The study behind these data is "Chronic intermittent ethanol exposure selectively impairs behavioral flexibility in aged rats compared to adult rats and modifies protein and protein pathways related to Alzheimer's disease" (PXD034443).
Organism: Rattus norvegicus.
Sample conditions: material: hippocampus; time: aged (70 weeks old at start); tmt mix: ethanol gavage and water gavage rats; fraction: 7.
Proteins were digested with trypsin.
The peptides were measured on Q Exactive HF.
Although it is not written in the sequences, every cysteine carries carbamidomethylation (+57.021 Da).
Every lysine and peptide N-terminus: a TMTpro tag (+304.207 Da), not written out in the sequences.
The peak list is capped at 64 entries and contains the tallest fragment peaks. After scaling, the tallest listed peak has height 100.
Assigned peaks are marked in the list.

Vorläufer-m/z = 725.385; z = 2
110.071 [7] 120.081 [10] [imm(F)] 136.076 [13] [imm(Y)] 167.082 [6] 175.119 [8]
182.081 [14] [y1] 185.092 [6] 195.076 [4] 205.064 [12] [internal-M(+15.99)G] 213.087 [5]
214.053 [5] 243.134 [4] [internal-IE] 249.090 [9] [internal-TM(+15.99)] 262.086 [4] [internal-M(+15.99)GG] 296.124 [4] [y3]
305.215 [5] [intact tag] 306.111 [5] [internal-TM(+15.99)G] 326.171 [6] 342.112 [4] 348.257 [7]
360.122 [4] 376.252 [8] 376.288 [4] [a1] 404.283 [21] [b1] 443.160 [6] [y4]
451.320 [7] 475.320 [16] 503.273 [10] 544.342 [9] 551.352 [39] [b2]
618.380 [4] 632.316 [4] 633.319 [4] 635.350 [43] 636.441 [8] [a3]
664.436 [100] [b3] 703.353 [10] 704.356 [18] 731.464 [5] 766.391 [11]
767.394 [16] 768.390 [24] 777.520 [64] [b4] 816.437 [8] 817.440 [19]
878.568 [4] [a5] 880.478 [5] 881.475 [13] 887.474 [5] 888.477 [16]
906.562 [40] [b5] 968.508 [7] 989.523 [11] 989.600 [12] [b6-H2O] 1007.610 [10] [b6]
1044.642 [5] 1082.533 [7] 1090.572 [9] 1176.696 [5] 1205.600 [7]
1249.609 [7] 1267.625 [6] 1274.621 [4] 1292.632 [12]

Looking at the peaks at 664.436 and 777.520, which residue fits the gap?
Observed 113.084, residue mass 113.084, matched to leucine or isoleucine (L/I).

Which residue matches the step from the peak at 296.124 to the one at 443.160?
The distance between the peaks is 147.036, which fits the residue mass of methionine (M) with oxidation, 147.035.

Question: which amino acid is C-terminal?
Y = tyrosine.

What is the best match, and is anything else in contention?
#1 VFIIETM(+15.99)GGY (prob. 99%)

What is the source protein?
ATP-dependent 6-phosphofructokinase, muscle type (Pfkm, P47858), residues 567 to 576 (shared; other genes: 1).

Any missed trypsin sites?
There are none.

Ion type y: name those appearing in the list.
y1, y3 and y4.

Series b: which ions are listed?
b1, b2, b3, b4, b5 and b6.